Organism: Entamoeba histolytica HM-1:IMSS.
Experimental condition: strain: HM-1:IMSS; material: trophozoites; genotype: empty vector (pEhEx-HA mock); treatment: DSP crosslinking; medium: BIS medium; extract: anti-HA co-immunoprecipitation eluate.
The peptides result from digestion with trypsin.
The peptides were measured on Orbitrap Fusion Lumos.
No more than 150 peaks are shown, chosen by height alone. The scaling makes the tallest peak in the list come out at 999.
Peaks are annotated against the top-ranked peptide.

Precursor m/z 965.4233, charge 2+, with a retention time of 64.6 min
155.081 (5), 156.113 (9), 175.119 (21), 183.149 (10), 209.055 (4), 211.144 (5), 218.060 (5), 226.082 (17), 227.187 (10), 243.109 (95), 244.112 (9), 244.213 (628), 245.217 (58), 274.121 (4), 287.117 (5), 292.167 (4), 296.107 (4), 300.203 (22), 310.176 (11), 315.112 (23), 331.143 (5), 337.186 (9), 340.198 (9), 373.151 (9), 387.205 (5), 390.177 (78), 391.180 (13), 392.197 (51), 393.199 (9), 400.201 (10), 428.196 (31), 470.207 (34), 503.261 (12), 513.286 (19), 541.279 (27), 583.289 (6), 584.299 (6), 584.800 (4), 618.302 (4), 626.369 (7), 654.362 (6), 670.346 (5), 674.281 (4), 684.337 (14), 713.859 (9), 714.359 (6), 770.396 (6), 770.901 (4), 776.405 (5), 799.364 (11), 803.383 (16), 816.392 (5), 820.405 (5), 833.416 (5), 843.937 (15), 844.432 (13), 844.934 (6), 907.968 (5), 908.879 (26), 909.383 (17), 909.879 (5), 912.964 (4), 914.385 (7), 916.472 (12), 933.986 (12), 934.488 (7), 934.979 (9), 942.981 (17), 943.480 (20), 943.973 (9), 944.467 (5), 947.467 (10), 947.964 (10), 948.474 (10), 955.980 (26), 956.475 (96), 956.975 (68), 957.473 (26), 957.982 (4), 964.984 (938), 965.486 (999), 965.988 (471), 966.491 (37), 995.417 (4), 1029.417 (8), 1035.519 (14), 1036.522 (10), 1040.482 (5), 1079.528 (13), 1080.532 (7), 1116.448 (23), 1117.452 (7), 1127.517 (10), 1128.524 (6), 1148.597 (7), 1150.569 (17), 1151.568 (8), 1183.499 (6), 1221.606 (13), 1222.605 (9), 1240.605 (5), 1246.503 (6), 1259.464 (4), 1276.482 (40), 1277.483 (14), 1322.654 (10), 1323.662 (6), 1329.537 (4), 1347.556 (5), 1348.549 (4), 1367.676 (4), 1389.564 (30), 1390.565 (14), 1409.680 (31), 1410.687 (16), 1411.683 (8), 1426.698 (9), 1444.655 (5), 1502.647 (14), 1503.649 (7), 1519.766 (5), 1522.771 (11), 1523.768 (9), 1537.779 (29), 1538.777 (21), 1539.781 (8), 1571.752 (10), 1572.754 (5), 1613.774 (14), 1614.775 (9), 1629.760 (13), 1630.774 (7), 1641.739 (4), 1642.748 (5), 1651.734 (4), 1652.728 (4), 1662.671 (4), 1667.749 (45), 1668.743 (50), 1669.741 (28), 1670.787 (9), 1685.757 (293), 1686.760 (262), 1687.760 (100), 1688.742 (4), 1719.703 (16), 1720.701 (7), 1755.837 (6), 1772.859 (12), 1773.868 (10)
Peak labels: y(2) +YK at 310.176; y(3) +C(cam) at 470.207; y(4) +I at 583.289; y(5) +T at 684.337; y(6) +D at 799.364; y(7) +D at 914.385; y(8) +D at 1029.417; y(9) +S at 1116.448; y(10) +C(cam) at 1276.482; y(11) +L at 1389.564; y(12) +L at 1502.647; y(13) +C(cam) at 1662.671; y(14) +G at 1719.703; y(15)++ +P at 908.879; b(2) +LP at 211.144; b(4) +GC(cam) at 428.196; b(5) +L at 541.279; b(6) +L at 654.362; b(11) at 1246.503; b(12) +T at 1347.556; y(2)-H2O at 292.167; y(10)-NH3 at 1259.464; b(12)-H2O at 1329.537; a(2) at 183.149; a(4) at 400.201; a(5) at 513.286; a(6) at 626.369; y(15)++ 13C at 909.383; y(15)++ 13C2 at 909.879; y(9) 13C at 1117.452; y(10) 13C at 1277.483; b(12) 13C at 1348.549; y(11) 13C at 1390.565; y(12) 13C at 1503.649; y(14) 13C at 1720.701
Call: LPGC(cam)LLC(cam)SDDDTIC(cam)YK
Confidence in the match: 90%
Elemental formula: C80H128N20O29S3 | Calculated monoisotopic mass: 1928.8318 Da | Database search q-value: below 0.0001 | Neutral mass: 1928.832 Da